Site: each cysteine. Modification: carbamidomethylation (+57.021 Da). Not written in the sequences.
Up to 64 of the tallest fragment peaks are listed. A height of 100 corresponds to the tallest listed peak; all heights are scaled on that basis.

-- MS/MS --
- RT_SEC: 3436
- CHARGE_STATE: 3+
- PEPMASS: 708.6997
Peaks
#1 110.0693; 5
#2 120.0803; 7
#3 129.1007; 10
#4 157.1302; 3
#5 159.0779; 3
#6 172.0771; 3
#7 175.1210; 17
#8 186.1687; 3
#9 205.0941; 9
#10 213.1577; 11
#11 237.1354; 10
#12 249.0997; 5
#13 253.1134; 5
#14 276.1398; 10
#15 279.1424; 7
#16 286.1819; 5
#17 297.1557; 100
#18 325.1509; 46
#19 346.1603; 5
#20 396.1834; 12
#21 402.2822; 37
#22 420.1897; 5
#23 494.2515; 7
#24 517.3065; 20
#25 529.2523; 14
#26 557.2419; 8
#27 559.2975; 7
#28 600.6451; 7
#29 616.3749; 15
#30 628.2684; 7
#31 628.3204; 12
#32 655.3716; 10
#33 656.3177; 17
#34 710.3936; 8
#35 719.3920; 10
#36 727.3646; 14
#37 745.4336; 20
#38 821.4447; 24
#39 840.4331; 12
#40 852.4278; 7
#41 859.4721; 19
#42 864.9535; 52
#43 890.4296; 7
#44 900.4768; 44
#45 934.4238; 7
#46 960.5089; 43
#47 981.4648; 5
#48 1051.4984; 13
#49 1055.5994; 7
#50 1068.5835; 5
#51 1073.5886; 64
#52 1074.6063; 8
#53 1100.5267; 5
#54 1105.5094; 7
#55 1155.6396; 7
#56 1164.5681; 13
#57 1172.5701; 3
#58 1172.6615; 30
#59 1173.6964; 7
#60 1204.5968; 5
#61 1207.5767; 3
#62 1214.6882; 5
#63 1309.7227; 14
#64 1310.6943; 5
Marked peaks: 110.07 is H immonium; 120.08 is F immonium; 159.08 is AS internal; 175.12 is y1; 213.16 is VL internal; 237.14 is HV internal; 286.18 is y2-NH3; 297.16 is a4; 325.15 is b4; 396.18 is b5; 402.28 is y3; 420.19 is SGFQ internal; 517.31 is y4; 616.37 is y5; 655.37 is y11^2; 710.39 is y12-H2O^2; 719.39 is y12^2; 745.43 is y6; 821.44 is y14^2; 859.47 is y7; 864.95 is y15^2; 900.48 is y16^2; 934.42 is b10-H2O; 960.51 is y8; 1051.50 is b11; 1055.60 is y9-H2O; 1073.59 is y9; 1155.64 is y10-NH3; 1164.57 is b12; 1172.66 is y10; 1309.72 is y11
Putative peptide: (-17.03)-QGGVASGFQHVLTNEVDVKR - 99%
PTMs: cyclisation to pyroglutamate on the N-terminus
Molecular formula: C92H146N28O30
Calculated monoisotopic mass: 2123.0760 Da
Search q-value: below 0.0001

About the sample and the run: Organism(s): Cyprinus carpio. Sample conditions: material: skin mucus; treatment: Ichthyophthirius multifiliis exposure by cohabitation; time: 1 day post-exposure; group: exposed 1 day. Cleavage enzyme: trypsin. The mass spectrometer used for acquisition was TripleTOF 5600.